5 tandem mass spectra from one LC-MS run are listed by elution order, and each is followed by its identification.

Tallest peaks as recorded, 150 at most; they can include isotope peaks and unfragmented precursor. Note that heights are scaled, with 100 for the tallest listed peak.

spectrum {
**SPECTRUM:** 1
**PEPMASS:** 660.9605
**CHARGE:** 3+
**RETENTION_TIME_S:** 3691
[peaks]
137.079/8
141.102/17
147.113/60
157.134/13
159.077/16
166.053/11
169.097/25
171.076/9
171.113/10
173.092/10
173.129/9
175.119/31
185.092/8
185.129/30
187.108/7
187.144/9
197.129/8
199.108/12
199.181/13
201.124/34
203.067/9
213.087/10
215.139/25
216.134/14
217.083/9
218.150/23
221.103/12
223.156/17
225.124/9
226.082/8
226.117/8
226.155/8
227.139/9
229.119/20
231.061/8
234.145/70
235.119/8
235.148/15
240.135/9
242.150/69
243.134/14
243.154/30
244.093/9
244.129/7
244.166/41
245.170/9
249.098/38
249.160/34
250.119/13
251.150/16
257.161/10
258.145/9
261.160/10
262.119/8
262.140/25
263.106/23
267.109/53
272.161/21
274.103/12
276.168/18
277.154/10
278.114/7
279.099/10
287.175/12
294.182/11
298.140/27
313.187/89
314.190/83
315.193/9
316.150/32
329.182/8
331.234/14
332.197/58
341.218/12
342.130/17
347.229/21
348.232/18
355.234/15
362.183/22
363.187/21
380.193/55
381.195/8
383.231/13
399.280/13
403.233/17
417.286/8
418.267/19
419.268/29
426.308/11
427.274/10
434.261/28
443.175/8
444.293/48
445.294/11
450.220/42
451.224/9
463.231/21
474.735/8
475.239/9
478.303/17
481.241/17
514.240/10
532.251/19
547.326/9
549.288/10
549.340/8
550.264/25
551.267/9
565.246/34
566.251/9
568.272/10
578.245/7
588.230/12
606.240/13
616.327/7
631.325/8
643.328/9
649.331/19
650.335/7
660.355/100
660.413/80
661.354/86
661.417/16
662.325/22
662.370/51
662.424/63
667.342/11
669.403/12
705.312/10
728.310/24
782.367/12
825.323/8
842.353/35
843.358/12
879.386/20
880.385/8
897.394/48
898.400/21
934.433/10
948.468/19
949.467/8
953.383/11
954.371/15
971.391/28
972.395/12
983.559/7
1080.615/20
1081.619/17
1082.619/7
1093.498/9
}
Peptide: EHLTSVDDIENYDSTDK 0.99
Modified residues: none | Explained intensity: 25%
Peak assignments: y1 at 147.113; y3-H2O^2 at 173.092; y2-H2O at 244.129; b2-H2O at 249.098; y2 at 262.140; b2 at 267.109; b3-H2O at 362.183; b3 at 380.193; b3 iso1 at 381.195; y4 at 450.220; y4 iso1 at 451.224; b4-H2O at 463.231; b4 at 481.241; b5-H2O at 550.264; b5-H2O iso1 at 551.267; y5 at 565.246; y5 iso1 at 566.251; b5 at 568.272; b6-H2O at 649.331; b6-H2O iso1 at 650.335; b6 at 667.342; y6 at 728.310; b7 at 782.367; y7-NH3 at 825.323; y7 at 842.353; y7 iso1 at 843.358; b8-H2O at 879.386; b8-H2O iso1 at 880.385; b8 at 897.394; b8 iso1 at 898.400; y8-H2O at 953.383; y8-NH3 at 954.371; y8 at 971.391; y8 iso1 at 972.395

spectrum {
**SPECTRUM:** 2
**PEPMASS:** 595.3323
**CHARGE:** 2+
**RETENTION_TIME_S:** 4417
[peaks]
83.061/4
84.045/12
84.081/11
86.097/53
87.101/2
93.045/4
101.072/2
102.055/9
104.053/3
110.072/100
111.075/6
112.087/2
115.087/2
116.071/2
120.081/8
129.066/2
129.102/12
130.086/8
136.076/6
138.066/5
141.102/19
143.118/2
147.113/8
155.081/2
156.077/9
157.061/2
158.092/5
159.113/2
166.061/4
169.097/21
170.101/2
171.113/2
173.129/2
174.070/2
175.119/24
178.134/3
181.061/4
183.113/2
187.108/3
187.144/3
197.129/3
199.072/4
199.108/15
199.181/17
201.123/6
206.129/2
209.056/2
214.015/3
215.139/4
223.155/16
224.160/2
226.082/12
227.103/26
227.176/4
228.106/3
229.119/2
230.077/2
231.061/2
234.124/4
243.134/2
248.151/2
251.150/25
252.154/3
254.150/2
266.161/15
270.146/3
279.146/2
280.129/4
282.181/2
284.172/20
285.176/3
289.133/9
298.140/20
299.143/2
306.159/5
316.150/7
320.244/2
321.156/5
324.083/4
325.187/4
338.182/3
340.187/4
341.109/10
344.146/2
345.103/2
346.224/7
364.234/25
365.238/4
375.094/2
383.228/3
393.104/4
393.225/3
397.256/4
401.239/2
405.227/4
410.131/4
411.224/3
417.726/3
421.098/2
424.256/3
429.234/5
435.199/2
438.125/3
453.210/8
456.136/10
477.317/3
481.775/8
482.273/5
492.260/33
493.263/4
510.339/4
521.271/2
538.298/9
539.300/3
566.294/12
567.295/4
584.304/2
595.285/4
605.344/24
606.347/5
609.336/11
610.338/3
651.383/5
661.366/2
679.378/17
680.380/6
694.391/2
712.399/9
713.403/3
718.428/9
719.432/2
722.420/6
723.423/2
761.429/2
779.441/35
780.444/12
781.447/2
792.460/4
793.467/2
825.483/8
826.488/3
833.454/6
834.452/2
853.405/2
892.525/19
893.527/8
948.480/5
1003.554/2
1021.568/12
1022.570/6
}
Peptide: APEIGLATVYR 0.99
Modified residues: none | Explained intensity: 31%
Peak assignments: Imm-E-H2O at 84.045; Imm-L/I at 86.097; Imm-L/I iso1 at 87.101; Imm-E at 102.055; Imm-R-NH3 at 112.087; Imm-Y at 136.076; a2 at 141.102; y1-NH3 at 158.092; b2 at 169.097; b2 iso1 at 170.101; y1 at 175.119; a3 at 270.146; b3-H2O at 280.129; b3 at 298.140; b3 iso1 at 299.143; y2-NH3 at 321.156; y2 at 338.182; int. PEI at 340.187; a4 at 383.228; b4 at 411.224; y4-NH3 at 521.271; y4 at 538.298; y4 iso1 at 539.300; y5 at 609.336; y5 iso1 at 610.338; y6 at 722.420; y6 iso1 at 723.423; y7-H2O at 761.429; y7 at 779.441; y7 iso1 at 780.444; y7 iso2 at 781.447; y8 at 892.525; y8 iso1 at 893.527; y9-H2O at 1003.554; y9 at 1021.568; y9 iso1 at 1022.570
Another precursor seems to contribute: LLHLSDILHK/2 at m/z 594.86, with y1 at 147.113; b2 at 227.176; y2 at 284.172; b3 at 364.234; y3 at 397.256; b4 at 477.317; y4 at 510.339; b6 at 679.378; y6 at 712.399; b7 at 792.460; y7 at 825.483

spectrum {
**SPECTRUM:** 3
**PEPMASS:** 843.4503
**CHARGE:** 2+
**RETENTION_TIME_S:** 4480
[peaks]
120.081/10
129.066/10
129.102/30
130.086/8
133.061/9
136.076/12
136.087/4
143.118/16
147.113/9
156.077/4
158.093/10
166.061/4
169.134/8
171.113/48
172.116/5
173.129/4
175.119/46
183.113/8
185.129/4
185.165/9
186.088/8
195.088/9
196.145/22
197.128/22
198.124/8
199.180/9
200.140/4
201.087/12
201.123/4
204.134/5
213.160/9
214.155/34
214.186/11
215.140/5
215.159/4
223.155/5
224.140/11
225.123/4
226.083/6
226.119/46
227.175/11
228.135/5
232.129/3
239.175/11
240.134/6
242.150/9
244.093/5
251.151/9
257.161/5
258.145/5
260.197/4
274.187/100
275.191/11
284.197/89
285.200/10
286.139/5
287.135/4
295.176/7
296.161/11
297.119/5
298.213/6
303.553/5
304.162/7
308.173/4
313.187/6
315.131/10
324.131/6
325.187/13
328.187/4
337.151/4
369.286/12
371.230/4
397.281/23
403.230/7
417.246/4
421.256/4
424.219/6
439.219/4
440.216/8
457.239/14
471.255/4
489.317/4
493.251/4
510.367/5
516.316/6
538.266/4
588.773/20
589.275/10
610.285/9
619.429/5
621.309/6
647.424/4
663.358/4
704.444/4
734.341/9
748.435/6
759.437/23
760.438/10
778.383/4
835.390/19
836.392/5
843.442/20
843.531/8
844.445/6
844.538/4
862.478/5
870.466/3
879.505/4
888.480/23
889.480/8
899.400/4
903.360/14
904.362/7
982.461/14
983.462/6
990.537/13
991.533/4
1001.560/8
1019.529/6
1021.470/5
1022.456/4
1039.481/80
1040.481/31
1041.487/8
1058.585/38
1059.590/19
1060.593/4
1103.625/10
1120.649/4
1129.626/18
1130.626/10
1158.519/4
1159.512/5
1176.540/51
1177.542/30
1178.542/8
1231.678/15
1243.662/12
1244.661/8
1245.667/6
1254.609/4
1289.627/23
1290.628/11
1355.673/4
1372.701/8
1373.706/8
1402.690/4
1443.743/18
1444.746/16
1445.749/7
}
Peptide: AVLLLHGFTGNSSDVR 0.99
Modified residues: none | Explained intensity: 46%
Peak assignments: Imm-F at 120.081; a2 at 143.118; y1-NH3 at 158.093; b2 at 171.113; b2 iso1 at 172.116; y1 at 175.119; int. VL-CO at 185.165; int. HG at 195.088; int. LL-CO at 199.180; int. VL at 213.160; int. LH-CO at 223.155; int. LL at 227.175; int. LH at 251.151; y2-NH3 at 257.161; y2 at 274.187; y2 iso1 at 275.191; b3 at 284.197; b3 iso1 at 285.200; int. LHG at 308.173; a4 at 369.286; b4 at 397.281; int. LLHG at 421.256; b5 at 510.367; y11^2 at 588.773; y11^2 iso1 at 589.275; a6 at 619.429; b6 at 647.424; b7 at 704.444; y7 at 734.341; y8 at 835.390; y8 iso1 at 836.392; y9 at 982.461; y9 iso1 at 983.462; y10-H2O at 1021.470; y10-NH3 at 1022.456; y10 at 1039.481; y10 iso1 at 1040.481; y10 iso2 at 1041.487; y11-H2O at 1158.519; y11-NH3 at 1159.512; y11 at 1176.540; y11 iso1 at 1177.542; y11 iso2 at 1178.542; y12 at 1289.627; y12 iso1 at 1290.628

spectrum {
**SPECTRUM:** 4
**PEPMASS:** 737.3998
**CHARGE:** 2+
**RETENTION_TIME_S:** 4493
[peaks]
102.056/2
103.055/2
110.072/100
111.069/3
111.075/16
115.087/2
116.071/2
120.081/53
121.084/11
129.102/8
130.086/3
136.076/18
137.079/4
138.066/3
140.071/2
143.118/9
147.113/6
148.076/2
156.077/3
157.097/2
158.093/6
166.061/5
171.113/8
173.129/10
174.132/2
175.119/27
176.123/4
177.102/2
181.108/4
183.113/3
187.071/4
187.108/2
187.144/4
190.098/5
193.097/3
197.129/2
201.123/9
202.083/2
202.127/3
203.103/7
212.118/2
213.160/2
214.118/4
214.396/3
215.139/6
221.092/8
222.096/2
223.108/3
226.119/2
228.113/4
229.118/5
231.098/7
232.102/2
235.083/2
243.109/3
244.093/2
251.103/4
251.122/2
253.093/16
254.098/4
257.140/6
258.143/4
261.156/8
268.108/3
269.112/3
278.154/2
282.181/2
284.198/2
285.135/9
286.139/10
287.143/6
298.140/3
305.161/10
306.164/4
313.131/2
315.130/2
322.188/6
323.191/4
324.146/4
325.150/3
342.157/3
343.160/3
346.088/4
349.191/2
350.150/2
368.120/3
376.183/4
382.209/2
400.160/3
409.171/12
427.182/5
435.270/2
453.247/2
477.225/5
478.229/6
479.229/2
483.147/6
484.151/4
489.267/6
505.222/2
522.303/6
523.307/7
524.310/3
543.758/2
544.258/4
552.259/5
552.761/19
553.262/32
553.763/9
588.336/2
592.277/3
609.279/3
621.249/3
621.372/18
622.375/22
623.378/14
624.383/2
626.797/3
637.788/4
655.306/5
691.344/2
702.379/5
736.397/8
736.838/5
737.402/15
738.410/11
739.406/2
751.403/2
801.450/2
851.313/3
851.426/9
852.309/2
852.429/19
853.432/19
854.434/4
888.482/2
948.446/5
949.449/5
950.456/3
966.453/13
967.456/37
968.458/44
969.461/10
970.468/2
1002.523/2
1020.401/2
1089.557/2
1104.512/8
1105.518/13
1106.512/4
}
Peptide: GLLTSNSVNVLDNK 0.90
Modified residues: none | Explained intensity: 8%
Peak assignments: y1-H2O at 129.102; y1-NH3 at 130.086; a2 at 143.118; y1 at 147.113; b2 at 171.113; y2 at 261.156; b3 at 284.198; y3 at 376.183; y4 at 489.267; y5 at 588.336; y6 at 702.379; parent^2 at 737.402; y7 at 801.450; y8 at 888.482; y9 at 1002.523; y10 at 1089.557
Another precursor seems to contribute: YGFHDDDVSIFR/2 at m/z 735.84, with y1 at 175.119; b2 at 221.092; y2 at 322.188; y3 at 435.270; b4 at 505.222; y4 at 522.303; y5 at 621.372; y6 at 736.397; y7 at 851.426; y8 at 966.453

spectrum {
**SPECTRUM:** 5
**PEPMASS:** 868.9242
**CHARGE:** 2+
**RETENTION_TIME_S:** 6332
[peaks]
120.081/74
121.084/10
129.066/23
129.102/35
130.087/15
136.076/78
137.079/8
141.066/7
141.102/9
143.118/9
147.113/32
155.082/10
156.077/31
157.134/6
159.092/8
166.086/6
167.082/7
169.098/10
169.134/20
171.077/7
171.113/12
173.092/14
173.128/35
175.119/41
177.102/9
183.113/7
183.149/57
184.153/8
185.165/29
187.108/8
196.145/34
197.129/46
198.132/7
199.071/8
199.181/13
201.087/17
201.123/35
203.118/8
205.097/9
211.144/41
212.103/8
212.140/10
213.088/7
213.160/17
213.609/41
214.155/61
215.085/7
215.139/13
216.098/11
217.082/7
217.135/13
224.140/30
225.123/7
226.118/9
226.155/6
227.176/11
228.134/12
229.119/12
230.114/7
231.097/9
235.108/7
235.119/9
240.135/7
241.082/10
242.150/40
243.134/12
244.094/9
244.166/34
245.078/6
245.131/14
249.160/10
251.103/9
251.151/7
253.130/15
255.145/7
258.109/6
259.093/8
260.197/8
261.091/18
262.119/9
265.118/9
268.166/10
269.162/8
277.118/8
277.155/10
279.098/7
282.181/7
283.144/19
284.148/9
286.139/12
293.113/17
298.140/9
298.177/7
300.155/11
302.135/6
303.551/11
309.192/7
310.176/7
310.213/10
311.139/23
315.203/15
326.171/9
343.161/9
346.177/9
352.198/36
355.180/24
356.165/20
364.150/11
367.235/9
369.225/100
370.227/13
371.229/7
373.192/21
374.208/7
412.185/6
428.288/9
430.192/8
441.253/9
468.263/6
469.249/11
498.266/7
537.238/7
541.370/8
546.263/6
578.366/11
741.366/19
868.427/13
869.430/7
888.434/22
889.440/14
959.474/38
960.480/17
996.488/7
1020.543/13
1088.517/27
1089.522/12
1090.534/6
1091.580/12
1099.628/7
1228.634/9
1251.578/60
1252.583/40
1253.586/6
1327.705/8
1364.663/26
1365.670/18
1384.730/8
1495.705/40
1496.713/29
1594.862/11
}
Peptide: QIMIYEAFGWEPPR 0.99
Modified residues: none | Explained intensity: 41%
Peak assignments: Imm-F at 120.081; Imm-F iso1 at 121.084; Imm-Y at 136.076; Imm-Y iso1 at 137.079; Imm-W at 159.092; y1 at 175.119; a2 at 214.155; b2-H2O at 224.140; b2-NH3 at 225.123; b2 at 242.150; y2-NH3 at 255.145; y3-NH3 at 352.198; b3-H2O at 355.180; b3-NH3 at 356.165; int. YEA at 364.150; y3 at 369.225; y3 iso1 at 370.227; b3 at 373.192; b4-H2O at 468.263; b4-NH3 at 469.249; y4 at 498.266; int. MIYE at 537.238; y6 at 741.366; y7 at 888.434; y7 iso1 at 889.440; y8 at 959.474; y8 iso1 at 960.480; b8 at 996.488; y9 at 1088.517; y9 iso1 at 1089.522; y9 iso2 at 1090.534; y10 at 1251.578; y10 iso1 at 1252.583; y10 iso2 at 1253.586; y11 at 1364.663; y11 iso1 at 1365.670; y12 at 1495.705; y12 iso1 at 1496.713

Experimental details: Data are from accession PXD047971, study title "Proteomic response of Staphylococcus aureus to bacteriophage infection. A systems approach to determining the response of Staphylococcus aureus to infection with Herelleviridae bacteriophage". Sampled organism(s): Staphylococcus aureus. Cells were lysed with lysostaphin and deoxycholate, reduced with TCEP, alkylated with chloroacetamide, precipitated with chloroform-methanol, digested with trypsin and desalted on C18. Analysis was by nanoLC reversed-phase C18 on a Q Exactive HF-X with nano-ESI. The proteins underwent trypsin digestion.